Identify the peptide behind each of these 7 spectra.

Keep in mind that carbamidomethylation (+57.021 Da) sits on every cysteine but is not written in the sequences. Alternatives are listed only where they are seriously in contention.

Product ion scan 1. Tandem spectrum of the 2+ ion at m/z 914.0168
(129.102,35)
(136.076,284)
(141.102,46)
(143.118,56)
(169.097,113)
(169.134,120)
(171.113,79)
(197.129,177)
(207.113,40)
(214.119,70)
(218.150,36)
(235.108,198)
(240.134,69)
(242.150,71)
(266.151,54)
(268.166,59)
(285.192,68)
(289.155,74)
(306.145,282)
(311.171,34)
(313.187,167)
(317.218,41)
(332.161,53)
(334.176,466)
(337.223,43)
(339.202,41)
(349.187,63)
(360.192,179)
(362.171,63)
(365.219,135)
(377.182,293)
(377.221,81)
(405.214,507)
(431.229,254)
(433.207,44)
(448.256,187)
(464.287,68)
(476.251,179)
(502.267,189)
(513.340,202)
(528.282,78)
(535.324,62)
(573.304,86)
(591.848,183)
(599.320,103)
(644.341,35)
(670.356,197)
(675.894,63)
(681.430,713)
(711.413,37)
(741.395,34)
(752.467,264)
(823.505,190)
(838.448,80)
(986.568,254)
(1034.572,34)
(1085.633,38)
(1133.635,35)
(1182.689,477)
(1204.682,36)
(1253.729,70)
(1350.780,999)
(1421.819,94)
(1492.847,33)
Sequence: AVYAAPAPVYAAPAPVVAK via the M+1 peak
Probability: 99%
Formula: C88H136N20O22
Theoretical neutral mass: 1825.0138 Da
Matched intensity: 85%
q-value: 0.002
Peaks accounted for:
m/z 129.10: y1-H2O
m/z 136.08: imm Y
m/z 141.10: internal-AP-CO
m/z 143.12: a2
m/z 169.10: internal-AP
m/z 169.13: internal-PV-CO
m/z 171.11: b2
m/z 197.13: internal-PV
m/z 207.11: internal-YA-CO
m/z 218.15: y2
m/z 235.11: internal-YA
m/z 240.13: internal-AAP
m/z 266.15: internal-PAP
m/z 268.17: internal-APV
m/z 306.15: internal-YAA
m/z 311.17: internal-AAPA
m/z 317.22: y3
m/z 334.18: b3
m/z 360.19: internal-PVY
m/z 365.22: internal-PAPV
m/z 377.22: a4
m/z 405.21: b4
m/z 431.23: internal-APVY
m/z 448.26: a5
m/z 464.29: internal-PAPVV
m/z 476.25: b5
m/z 502.27: internal-PVYAA
m/z 513.34: y5
m/z 528.28: internal-PAPVY
m/z 535.32: internal-PAPVVA
m/z 573.30: b6
m/z 591.85: y12++
m/z 599.32: internal-PAPVYA
m/z 644.34: b7
m/z 675.89: y14++
m/z 681.43: y7
m/z 711.41: y15++
m/z 741.40: b8
m/z 752.47: y8
m/z 823.51: y9
m/z 986.57: y10
m/z 1085.63: y11
m/z 1182.69: y12
m/z 1253.73: y13
m/z 1350.78: y14
m/z 1421.82: y15
m/z 1492.85: y16

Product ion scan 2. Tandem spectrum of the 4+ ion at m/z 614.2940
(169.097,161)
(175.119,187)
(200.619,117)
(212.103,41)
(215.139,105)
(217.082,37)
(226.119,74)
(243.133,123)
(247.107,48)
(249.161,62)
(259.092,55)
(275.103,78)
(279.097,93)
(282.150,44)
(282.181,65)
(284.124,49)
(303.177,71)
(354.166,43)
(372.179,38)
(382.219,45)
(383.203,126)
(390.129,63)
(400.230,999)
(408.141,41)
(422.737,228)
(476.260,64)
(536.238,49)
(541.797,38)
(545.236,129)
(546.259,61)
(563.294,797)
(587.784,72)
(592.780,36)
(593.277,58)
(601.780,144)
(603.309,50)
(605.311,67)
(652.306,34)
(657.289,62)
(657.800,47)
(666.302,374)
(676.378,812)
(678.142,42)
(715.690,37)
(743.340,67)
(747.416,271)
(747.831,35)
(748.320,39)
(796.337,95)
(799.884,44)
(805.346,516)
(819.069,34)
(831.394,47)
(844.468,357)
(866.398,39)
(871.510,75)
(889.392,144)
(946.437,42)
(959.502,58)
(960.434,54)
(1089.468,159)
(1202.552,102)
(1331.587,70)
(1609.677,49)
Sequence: KKENDSEEELEYDPALYPQR via the M+1 peak
Probability: 99%
Formula: C106H161N27O40
Theoretical neutral mass: 2452.1394 Da
Matched intensity: 86%
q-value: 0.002
Peaks accounted for:
m/z 169.10: internal-PA
m/z 175.12: y1
m/z 200.62: y3++
m/z 215.14: internal-EL-CO
m/z 217.08: internal-SE
m/z 226.12: internal-PQ
m/z 243.13: internal-EL
m/z 259.09: internal-EE
m/z 279.10: internal-YD
m/z 282.15: y4++
m/z 282.18: internal-PAL
m/z 284.12: internal-DPA
m/z 303.18: y2
m/z 354.17: internal-EEL-H2O
m/z 372.18: internal-EEL
m/z 382.22: y3-H2O
m/z 383.20: y3-NH3
m/z 390.13: internal-EYD-H2O
m/z 400.23: y3
m/z 408.14: internal-EYD
m/z 422.74: y7++
m/z 536.24: b9-H2O++
m/z 545.24: b9++
m/z 563.29: y4
m/z 592.78: b10-H2O++
m/z 593.28: b10-H2O++ M+1
m/z 601.78: b10++
m/z 666.30: b11++
m/z 676.38: y5
m/z 747.42: y6
m/z 747.83: b12++
m/z 796.34: b13-H2O++
m/z 805.35: b13++
m/z 844.47: y7
m/z 889.39: b15++
m/z 959.50: y8
m/z 960.43: b8
m/z 1089.47: b9
m/z 1202.55: b10
m/z 1331.59: b11
m/z 1609.68: b13

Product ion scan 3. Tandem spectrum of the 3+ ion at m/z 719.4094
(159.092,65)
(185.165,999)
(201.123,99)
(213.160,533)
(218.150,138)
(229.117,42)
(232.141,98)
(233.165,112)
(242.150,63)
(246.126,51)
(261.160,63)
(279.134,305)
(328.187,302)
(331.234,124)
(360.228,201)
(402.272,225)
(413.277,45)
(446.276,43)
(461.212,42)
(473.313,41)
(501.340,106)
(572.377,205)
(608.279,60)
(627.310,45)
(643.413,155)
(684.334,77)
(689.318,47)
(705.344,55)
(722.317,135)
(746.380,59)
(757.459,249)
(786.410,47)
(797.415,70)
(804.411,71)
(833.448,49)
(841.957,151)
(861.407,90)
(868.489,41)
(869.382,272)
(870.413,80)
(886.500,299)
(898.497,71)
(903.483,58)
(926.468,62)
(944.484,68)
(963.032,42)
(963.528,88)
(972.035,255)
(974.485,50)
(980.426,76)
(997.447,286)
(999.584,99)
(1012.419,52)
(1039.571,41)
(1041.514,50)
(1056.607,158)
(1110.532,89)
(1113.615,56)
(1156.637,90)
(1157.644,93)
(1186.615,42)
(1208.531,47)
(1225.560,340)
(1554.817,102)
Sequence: VIFIKGPENTGLENAAVALAK via the M+1 peak
Probability: 99%
Formula: C98H163N25O29
Theoretical neutral mass: 2154.2049 Da
Matched intensity: 60%
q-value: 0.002
Peaks accounted for:
m/z 185.17: a2
m/z 201.12: y2-NH3
m/z 213.16: b2
m/z 218.15: y2
m/z 233.17: internal-IF-CO
m/z 242.15: internal-AAV
m/z 261.16: internal-IF
m/z 331.23: y3
m/z 360.23: b3
m/z 402.27: y4
m/z 446.28: internal-FIKG
m/z 473.31: b4
m/z 501.34: y5
m/z 572.38: y6
m/z 643.41: y7
m/z 757.46: y8
m/z 833.45: y17-NH3++
m/z 841.96: y17++
m/z 868.49: y9-H2O
m/z 886.50: y9
m/z 898.50: y18++
m/z 963.03: y19-H2O++
m/z 963.53: y19-NH3++
m/z 972.04: y19++
m/z 999.58: y10
m/z 1039.57: y11-NH3
m/z 1056.61: y11
m/z 1156.64: b11
m/z 1157.64: y12
m/z 1554.82: y16

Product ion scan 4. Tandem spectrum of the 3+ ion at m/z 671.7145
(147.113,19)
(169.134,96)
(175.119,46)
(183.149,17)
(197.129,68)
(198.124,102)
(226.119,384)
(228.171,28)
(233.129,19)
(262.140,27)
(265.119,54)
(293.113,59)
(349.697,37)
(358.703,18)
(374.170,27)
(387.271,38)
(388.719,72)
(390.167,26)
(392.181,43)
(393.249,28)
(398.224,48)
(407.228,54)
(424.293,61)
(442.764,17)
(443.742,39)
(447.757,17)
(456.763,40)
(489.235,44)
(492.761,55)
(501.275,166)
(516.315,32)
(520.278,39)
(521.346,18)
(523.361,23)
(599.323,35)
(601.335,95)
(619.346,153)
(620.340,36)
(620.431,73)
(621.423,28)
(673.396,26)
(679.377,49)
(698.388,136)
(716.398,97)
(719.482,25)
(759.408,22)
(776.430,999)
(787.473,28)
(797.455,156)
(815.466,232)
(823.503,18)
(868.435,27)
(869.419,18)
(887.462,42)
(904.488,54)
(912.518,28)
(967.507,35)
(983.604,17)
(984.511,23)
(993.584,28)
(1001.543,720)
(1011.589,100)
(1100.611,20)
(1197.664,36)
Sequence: EYVKVPVPVPQPYEVIR via the M+1 peak
Probability: 99%
Formula: C96H150N22O25
Theoretical neutral mass: 2011.1142 Da
Matched intensity: 89%
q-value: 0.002
Peaks accounted for:
m/z 169.13: internal-VP-CO
m/z 175.12: y1
m/z 197.13: internal-VP
m/z 198.12: internal-PQ-CO
m/z 226.12: internal-PQ
m/z 228.17: internal-VK
m/z 265.12: a2
m/z 293.11: b2
m/z 349.70: b6-H2O++
m/z 358.70: b6++
m/z 374.17: b3-H2O
m/z 387.27: y3
m/z 388.72: y6++
m/z 390.17: internal-PYE
m/z 392.18: b3
m/z 393.25: internal-VPVP
m/z 424.29: internal-VKVP
m/z 443.74: y7-H2O++
m/z 447.76: b8-H2O++
m/z 456.76: b8++
m/z 489.24: internal-PYEV
m/z 492.76: y8-NH3++
m/z 501.28: y8++
m/z 516.32: y4
m/z 520.28: b4
m/z 601.34: b5-H2O
m/z 619.35: b5
m/z 679.38: y5
m/z 698.39: b6-H2O
m/z 716.40: b6
m/z 759.41: y6-NH3
m/z 776.43: y6
m/z 787.47: a7
m/z 797.46: b7-H2O
m/z 815.47: b7
m/z 887.46: y7-NH3
m/z 904.49: y7
m/z 912.52: b8
m/z 984.51: y8-NH3
m/z 993.58: b9-H2O
m/z 1001.54: y8
m/z 1011.59: b9
m/z 1100.61: y9
m/z 1197.66: y10

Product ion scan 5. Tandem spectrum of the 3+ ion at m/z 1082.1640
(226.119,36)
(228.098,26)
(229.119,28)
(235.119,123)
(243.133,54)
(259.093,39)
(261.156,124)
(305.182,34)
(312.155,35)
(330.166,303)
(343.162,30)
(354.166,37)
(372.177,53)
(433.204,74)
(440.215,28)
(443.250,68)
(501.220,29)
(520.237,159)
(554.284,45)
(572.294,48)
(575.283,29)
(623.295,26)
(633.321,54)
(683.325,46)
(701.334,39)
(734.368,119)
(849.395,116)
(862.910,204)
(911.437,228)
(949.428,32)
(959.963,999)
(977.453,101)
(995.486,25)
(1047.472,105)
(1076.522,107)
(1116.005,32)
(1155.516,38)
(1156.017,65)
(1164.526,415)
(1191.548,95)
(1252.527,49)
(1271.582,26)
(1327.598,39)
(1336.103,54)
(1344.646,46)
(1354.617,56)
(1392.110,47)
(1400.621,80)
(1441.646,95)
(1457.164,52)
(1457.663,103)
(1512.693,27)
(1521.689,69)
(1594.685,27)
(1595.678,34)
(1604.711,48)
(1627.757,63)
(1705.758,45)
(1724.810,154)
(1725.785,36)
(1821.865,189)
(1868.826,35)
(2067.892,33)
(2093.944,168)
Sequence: TVELEEVDPHPQYTYSYDVQDTLSGDNK via the M+2 peak
Probability: 99%
Formula: C141H208N34O54
Theoretical neutral mass: 3241.4575 Da
Matched intensity: 60%
Peaks accounted for:
m/z 226.12: internal-PQ
m/z 229.12: internal-VE
m/z 235.12: internal-PH
m/z 243.13: internal-EL
m/z 259.09: internal-EE
m/z 261.16: y2
m/z 312.16: b3-H2O
m/z 330.17: b3
m/z 343.16: internal-DVQ
m/z 354.17: internal-ELE-H2O
m/z 372.18: internal-ELE
m/z 433.20: y4
m/z 443.25: b4
m/z 501.22: internal-ELEE
m/z 520.24: y5
m/z 554.28: b5-H2O
m/z 572.29: b5
m/z 623.30: internal-PHPQY
m/z 633.32: y6
m/z 683.33: b6-H2O
m/z 701.33: b6
m/z 734.37: y7
m/z 849.40: y8
m/z 977.45: y9
m/z 1047.47: y18++
m/z 1076.52: y10
m/z 1116.01: y19++
m/z 1155.52: y20-H2O++
m/z 1156.02: y20-NH3++
m/z 1164.53: y20++
m/z 1191.55: y11
m/z 1271.58: y22++
m/z 1336.10: y23++
m/z 1354.62: y12
m/z 1392.11: y24-NH3++
m/z 1400.62: y24++
m/z 1441.65: y13
m/z 1457.16: y25++
m/z 1457.66: y25++ M+1
m/z 1521.69: y26++
m/z 1604.71: y14
m/z 1705.76: y15
m/z 1868.83: y16
m/z 2093.94: y18

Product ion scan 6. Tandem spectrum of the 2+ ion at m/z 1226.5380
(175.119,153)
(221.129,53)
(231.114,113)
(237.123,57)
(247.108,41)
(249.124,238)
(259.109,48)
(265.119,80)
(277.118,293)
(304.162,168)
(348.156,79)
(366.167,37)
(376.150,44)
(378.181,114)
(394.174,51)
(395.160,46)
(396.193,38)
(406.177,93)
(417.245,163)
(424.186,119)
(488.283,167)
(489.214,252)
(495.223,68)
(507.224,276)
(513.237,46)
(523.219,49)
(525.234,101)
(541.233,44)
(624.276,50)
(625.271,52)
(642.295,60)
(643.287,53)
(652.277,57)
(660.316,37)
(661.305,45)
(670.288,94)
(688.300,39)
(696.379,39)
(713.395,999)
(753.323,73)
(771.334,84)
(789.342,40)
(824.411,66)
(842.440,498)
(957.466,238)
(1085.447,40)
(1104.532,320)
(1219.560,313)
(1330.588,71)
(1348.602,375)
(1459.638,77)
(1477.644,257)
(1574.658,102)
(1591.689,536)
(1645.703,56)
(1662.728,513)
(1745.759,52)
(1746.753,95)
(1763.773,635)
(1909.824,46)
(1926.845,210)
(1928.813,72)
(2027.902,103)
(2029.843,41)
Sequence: EFFTYTANEEDFDEPQALER via the M+1 peak
Probability: 99%
Formula: C109H151N25O40
Theoretical neutral mass: 2450.0550 Da
Matched intensity: 84%
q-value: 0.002
Peaks accounted for:
m/z 175.12: y1
m/z 237.12: internal-TY-CO
m/z 247.11: internal-TY-H2O
m/z 249.12: a2
m/z 259.11: b2-H2O
m/z 265.12: internal-TY
m/z 277.12: b2
m/z 304.16: y2
m/z 348.16: internal-TYT-H2O
m/z 366.17: internal-TYT
m/z 396.19: a3
m/z 406.18: b3-H2O
m/z 417.25: y3
m/z 424.19: b3
m/z 488.28: y4
m/z 507.22: b4-H2O
m/z 513.24: internal-FTYT
m/z 525.23: b4
m/z 670.29: b5-H2O
m/z 688.30: b5
m/z 713.40: y6
m/z 771.33: b6-H2O
m/z 789.34: b6
m/z 842.44: y7
m/z 957.47: y8
m/z 1104.53: y9
m/z 1219.56: y10
m/z 1330.59: y11-H2O
m/z 1348.60: y11
m/z 1459.64: y12-H2O
m/z 1477.64: y12
m/z 1574.66: y13-NH3
m/z 1591.69: y13
m/z 1645.70: y14-NH3
m/z 1662.73: y14
m/z 1745.76: y15-H2O
m/z 1746.75: y15-NH3
m/z 1763.77: y15
m/z 1909.82: y16-NH3
m/z 1926.85: y16
m/z 2027.90: y17

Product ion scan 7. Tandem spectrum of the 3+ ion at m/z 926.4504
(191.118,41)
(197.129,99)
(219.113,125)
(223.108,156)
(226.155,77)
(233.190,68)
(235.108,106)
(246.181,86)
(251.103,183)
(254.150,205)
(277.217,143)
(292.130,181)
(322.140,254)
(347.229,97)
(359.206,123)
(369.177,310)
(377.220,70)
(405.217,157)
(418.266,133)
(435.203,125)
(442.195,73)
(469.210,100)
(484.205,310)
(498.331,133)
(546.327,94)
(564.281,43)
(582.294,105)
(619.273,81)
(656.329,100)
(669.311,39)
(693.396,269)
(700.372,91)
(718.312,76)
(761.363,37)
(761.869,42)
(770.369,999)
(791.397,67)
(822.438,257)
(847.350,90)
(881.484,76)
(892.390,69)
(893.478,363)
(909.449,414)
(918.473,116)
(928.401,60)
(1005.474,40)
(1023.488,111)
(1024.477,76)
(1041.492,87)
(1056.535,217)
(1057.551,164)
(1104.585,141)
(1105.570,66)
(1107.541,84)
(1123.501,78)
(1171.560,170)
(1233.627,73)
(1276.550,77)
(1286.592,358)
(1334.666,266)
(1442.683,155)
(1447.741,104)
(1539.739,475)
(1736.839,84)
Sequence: SYAFLSN(deam)GSLPVPGVDDYAEFQATVK via the M+1 peak
Probability: 90%
Formula: C127H186N28O42
Theoretical neutral mass: 2775.3279 Da
Matched intensity: 65%
Peaks accounted for:
m/z 191.12: internal-AF-CO
m/z 197.13: internal-PV
m/z 219.11: internal-AF
m/z 223.11: a2
m/z 235.11: internal-YA
m/z 246.18: y2
m/z 251.10: b2
m/z 254.15: internal-VPG
m/z 322.14: b3
m/z 347.23: y3
m/z 369.18: internal-PGVD
m/z 418.27: y4
m/z 469.21: b4
m/z 484.21: internal-PGVDD
m/z 546.33: y5
m/z 564.28: b5-H2O
m/z 582.29: b5
m/z 693.40: y6
m/z 761.36: y14-H2O++
m/z 761.87: y14-H2O++ M+1
m/z 770.37: y14++
m/z 822.44: y7
m/z 893.48: y8
m/z 928.40: b9
m/z 1023.49: b10-H2O
m/z 1041.49: b10
m/z 1056.54: y9
m/z 1171.56: y10
m/z 1286.59: y11
m/z 1334.67: b13
m/z 1442.68: y13
m/z 1539.74: y14

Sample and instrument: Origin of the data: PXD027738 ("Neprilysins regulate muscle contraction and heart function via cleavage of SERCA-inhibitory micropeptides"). Sample species: Drosophila melanogaster. Sample conditions: material: third instar larvae; genotype: mef2-Gal4 > UAS-Nep4A::roGFP (muscle overexpression of GFP-tagged Nep4); treatment: bait: Nep4A::roGFP; extract: anti-GFP pull-down, on-bead tryptic digest. The digest was prepared with trypsin. Tandem mass spectra were obtained on Q Exactive.